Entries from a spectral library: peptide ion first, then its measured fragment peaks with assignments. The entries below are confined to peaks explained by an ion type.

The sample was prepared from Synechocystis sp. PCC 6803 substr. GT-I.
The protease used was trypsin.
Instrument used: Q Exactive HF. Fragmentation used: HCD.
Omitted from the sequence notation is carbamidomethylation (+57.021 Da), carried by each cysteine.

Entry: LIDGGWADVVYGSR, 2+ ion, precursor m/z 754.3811
136.0758; 3 imm(Y) / 159.0917; 15 imm(W) / 175.1191; 6 y1 / 199.1806; 100 a2 / 201.1235; 2 int(ID-CO) / 227.1753; 22 b2
229.1183; 3 int(ID) / 230.0769; 5 int(DGG) / 244.1080; 2 int(GW) / 262.1507; 1 y2 / 286.1394; 3 int(IDG) / 301.1292; 4 int(GGW)
319.1724; 12 y3 / 342.2015; 8 b3 / 343.1610; 10 int(IDGG) / 416.1562; 6 int(DGGW) / 428.2513; 2 a5 / 456.2462; 3 b5
465.2090; 3 y4-NH3 / 482.2356; 20 y4 / 581.3037; 15 y5 / 680.3727; 26 y6 / 713.3621; 3 b7 / 795.3985; 31 y7
866.4363; 57 y8 / 1052.5155; 19 y9 / 1109.5370; 17 y10 / 1166.5596; 33 y11 / 1263.5775; 4 y12-H2O / 1264.5654; 3 y12-NH3
1281.5859; 94 y12 / 1394.6694; 3 y13 / 1395.6674; 4 y13 13C
Posterior probability: 0.99

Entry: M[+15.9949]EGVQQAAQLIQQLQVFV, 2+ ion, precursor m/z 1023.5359
247.1445; 29 y2-H2O / 265.1549; 43 y2 / 334.1063; 24 b3 / 405.1813; 30 a4 / 433.1758; 34 b4 / 561.2341; 26 b5
689.2914; 33 b6 / 760.3286; 37 b7 / 831.3665; 30 b8 / 959.4268; 65 b9 / 1072.5106; 100 b10 / 1168.5697; 21 b11-NH3
1185.5944; 95 b11 / 1313.6455; 22 b12 / 1441.7058; 19 b13
Posterior probability: 0.99

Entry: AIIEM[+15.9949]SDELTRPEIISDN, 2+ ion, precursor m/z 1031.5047
157.1337; 77 a2 / 185.1285; 99 b2 / 203.0663; 24 int(SD) / 227.1026; 26 int(PE) / 227.1755; 12 int(II) / 243.1340; 32 int(IE)
248.0878; 52 y2 / 259.0750; 13 int(EM[+15.9949]-H2O) / 277.0856; 16 int(EM[+15.9949]) / 298.2124; 53 b3 / 316.1505; 15 int(ISD) / 317.1091; 20 y3-H2O
335.1196; 76 y3 / 340.1867; 42 int(PEI) / 390.1691; 22 int(IEM[+15.9949]) / 427.2547; 31 b4 / 448.2040; 51 y4 / 453.2700; 21 int(PEII)
574.2905; 19 b5 / 655.3293; 16 int(PEIISD) / 751.3640; 28 b13^2 / 787.3831; 63 y7 / 807.9098; 13 b14^2 / 905.3901; 19 b8
926.4595; 11 y8-NH3 / 943.4846; 72 y8 / 1027.5037; 17 y9-NH3 / 1044.5330; 78 y9 / 1157.6144; 43 y10 / 1211.6273; 38 b11-CH4SO
1269.6377; 16 y11-NH3 / 1275.6262; 100 b11 / 1286.6613; 33 y11 / 1384.6588; 12 y12-NH3 / 1401.6870; 38 y12 / 1437.7278; 11 b13-CH4SO
1471.6978; 22 y13-NH3 / 1488.7192; 74 y13 / 1501.7191; 35 b13 / 1571.7533; 22 y14-CH4SO / 1614.8046; 52 b14 / 1618.7347; 13 y14-NH3
1635.7413; 36 y14 / 1663.8954; 17 b15-CH4SO / 1700.7924; 23 y15-CH4SO / 1727.8950; 43 b15 / 1746.7958; 12 y15-H2O / 1747.7799; 19 y15-NH3
1764.7990; 33 y15 / 1877.8909; 13 y16
Posterior probability: 0.99

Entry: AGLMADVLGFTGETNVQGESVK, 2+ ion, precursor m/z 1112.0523
242.1498; 22 b3 / 246.1814; 4 y2 / 286.1398; 5 int(ADV) / 318.1118; 10 int(MAD) / 333.2133; 7 y3 / 345.1955; 4 a4
373.1906; 9 b4 / 416.2325; 6 a5 / 444.2277; 6 b5 / 462.2556; 4 y4 / 519.2777; 22 y5 / 541.2443; 13 b6-H2O
559.2535; 21 b6 / 629.3267; 4 y6-H2O / 630.3262; 13 a7 / 640.3112; 7 b7-H2O / 647.3369; 21 y6 / 658.3225; 24 b7
746.4079; 7 y7 / 771.4051; 8 b8 / 860.4489; 8 y8 / 961.4942; 20 y9 / 1090.5378; 7 y10 / 1147.5538; 37 y11
1248.6078; 49 y12 / 1395.6759; 30 y13 / 1434.6819; 5 y14-H2O / 1435.6831; 6 y14-NH3 / 1452.6967; 100 y14 / 1547.7695; 5 y15-H2O
1565.7800; 61 y15 / 1664.8503; 12 y16 / 1779.8811; 13 y17 / 1850.9150; 8 y18
Posterior probability: 0.99